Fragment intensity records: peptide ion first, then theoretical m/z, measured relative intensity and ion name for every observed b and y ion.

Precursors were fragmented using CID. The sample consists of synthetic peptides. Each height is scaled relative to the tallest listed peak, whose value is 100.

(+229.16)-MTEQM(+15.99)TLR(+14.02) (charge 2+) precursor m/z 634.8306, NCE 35
BEGIN PEAKS
- 189.135 (28) = y1
- 302.219 (18) = y2
- 361.211 (46) = b1
- 403.266 (6) = y3
- 404.205 (4) = y6^2
- 454.729 (2) = y7^2
- 462.258 (24) = b2
- 550.302 (12) = y4
- 591.301 (100) = b3
- 678.360 (59) = y5
- 719.360 (48) = b4
- 807.403 (13) = y6
- 866.395 (14) = b5
- 908.451 (57) = y7
- 967.443 (31) = b6
- 1080.527 (79) = b7
END PEAKS

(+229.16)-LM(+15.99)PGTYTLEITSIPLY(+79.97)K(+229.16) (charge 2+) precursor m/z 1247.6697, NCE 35
BEGIN PEAKS
- 376.276 (6) = y1
- 490.290 (7) = b2
- 587.342 (1) = b3
- 619.305 (5) = y2
- 644.364 (1) = b4
- 686.870 (1) = y9^2
- 732.389 (3) = y3
- 743.412 (2) = y10^2
- 745.412 (4) = b5
- 793.936 (1) = y11^2
- 829.442 (100) = y4
- 875.468 (2) = y12^2
- 908.475 (5) = b6
- 925.991 (3) = y13^2
- 942.526 (10) = y5
- 954.502 (3) = y14^2
- 1003.028 (5) = y15^2
- 1009.523 (7) = b7
- 1029.558 (16) = y6
- 1076.546 (5) = y16^2
- 1122.607 (8) = b8
- 1130.606 (21) = y7
- 1251.649 (4) = b9
- 1364.733 (12) = b10
- 1372.733 (4) = y9
- 1465.781 (8) = b11
- 1485.817 (5) = y10
- 1552.813 (8) = b12
- 1586.864 (3) = y11
- 1665.897 (15) = b13
- 1749.928 (3) = y12
- 1762.950 (1) = b14
- 1876.034 (2) = b15
- 1907.997 (2) = y14
END PEAKS

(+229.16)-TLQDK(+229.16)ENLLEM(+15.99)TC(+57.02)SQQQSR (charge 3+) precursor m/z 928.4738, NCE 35
BEGIN PEAKS
- 587.348 (12) = b6^2
- 644.369 (38) = b7^2
- 687.387 (75) = b4
- 700.911 (62) = b8^2
- 733.359 (12) = y6
- 757.453 (62) = b9^2
- 821.974 (62) = b10^2
- 893.389 (25) = y7
- 895.492 (100) = b11^2
- 994.437 (25) = y8
- 1049.017 (75) = y15^2
- 1141.472 (12) = y9
- 1270.515 (25) = y10
- 1383.599 (12) = y11
END PEAKS